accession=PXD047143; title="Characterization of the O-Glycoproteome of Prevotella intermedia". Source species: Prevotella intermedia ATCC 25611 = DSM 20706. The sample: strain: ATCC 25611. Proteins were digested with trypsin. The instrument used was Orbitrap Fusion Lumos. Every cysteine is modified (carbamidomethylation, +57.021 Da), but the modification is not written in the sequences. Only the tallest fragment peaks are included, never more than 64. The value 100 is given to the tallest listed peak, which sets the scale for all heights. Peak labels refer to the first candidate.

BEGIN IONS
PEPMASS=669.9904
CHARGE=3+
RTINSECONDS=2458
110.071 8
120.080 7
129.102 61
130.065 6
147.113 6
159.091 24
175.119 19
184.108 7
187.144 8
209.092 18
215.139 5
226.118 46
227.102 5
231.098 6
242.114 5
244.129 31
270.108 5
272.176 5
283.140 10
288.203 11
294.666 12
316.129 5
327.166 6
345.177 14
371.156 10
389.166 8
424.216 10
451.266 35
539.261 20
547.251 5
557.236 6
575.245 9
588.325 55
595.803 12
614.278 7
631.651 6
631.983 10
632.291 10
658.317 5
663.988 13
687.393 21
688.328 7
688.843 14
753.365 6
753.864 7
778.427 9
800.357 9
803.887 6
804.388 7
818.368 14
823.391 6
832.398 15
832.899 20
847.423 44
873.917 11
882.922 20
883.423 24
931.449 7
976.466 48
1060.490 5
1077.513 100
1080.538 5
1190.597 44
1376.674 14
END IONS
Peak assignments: 110.071 immonium H | 159.091 immonium W | 175.119 y1 | 187.144 int LT-CO | 215.139 int LT | 226.118 b2-H2O | 227.102 b2-NH3 | 231.098 int TE | 244.129 b2 | 288.203 y2 | 294.666 y4++ | 316.129 int EW | 327.166 b3-H2O | 345.177 b3 | 389.166 int TGTE | 424.216 y6++ | 451.266 y3 | 539.261 y8++ | 588.325 y4 | 595.803 y9++ | 614.278 b6-H2O | 631.651 y15+++ | 631.983 y15+++ isotope | 632.291 b6 | 663.988 parent-H2O+++ | 687.393 y5 | 688.843 y10++ | 753.365 y11++ | 753.864 y11++ isotope | 800.357 b7-H2O | 803.887 y12++ | 804.388 y12++ isotope | 818.368 b7 | 823.391 y13-H2O++ | 832.398 y13++ | 832.899 y13++ isotope | 847.423 y6 | 873.917 y14-H2O++ | 882.922 y14++ | 883.423 y14++ isotope | 931.449 b8 | 976.466 y7 | 1060.490 y8-NH3 | 1077.513 y8 | 1190.597 y9 | 1376.674 y10
Shortlist:
1) DKTGTEWLTECVHYLR (confident, 99%)
Modifications: only the fixed ones
Molecular formula: C88H134N24O28S
Matched intensity: 82%
Cleavages seen: 15 of 15
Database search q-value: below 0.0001
Precursor neutral mass: 2006.949 Da